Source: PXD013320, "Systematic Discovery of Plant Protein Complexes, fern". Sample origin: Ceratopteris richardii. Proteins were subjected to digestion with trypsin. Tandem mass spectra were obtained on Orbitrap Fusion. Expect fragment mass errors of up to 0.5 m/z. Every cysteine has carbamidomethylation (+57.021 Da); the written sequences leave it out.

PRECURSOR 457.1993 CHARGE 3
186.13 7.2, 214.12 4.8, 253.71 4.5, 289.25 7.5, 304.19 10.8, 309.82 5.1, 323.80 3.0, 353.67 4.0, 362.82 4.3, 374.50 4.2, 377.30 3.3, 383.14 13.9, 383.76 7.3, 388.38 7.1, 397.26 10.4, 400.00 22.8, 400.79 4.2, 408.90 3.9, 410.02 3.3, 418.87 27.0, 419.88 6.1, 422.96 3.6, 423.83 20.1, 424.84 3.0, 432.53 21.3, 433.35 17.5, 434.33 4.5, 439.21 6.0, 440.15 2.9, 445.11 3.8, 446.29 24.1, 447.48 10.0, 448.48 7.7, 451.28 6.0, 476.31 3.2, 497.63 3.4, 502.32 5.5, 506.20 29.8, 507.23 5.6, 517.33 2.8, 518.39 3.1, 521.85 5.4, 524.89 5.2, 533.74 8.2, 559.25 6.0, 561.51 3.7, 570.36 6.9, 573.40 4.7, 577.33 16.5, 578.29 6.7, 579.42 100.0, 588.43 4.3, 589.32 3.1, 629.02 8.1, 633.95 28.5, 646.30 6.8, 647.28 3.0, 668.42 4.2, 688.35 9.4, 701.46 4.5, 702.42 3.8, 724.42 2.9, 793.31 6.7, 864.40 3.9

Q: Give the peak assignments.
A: 304.19 [y2 +ER] | 506.20 [y4 +SD] | 577.33 [y5 +A] | 289.25 [y5 2+] | 724.42 [y6 +F] | 362.82 [y6 2+] | 570.36 [y9 2+ +HMF] | 646.30 [b5] | 323.80 [b5 2+] | 793.31 [b6 +F] | 397.26 [b6 2+] | 864.40 [b7 +A] | 432.53 [b7 2+] | 476.31 [b8 2+ +S] | 533.74 [b9 2+ +D] | 423.83 [b7-H2O 2+ or y10 3+] | 507.23 [y4 13C] | 578.29 [y5 13C] | 647.28 [b5 13C]

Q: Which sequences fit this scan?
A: TEHMFFASDER (high)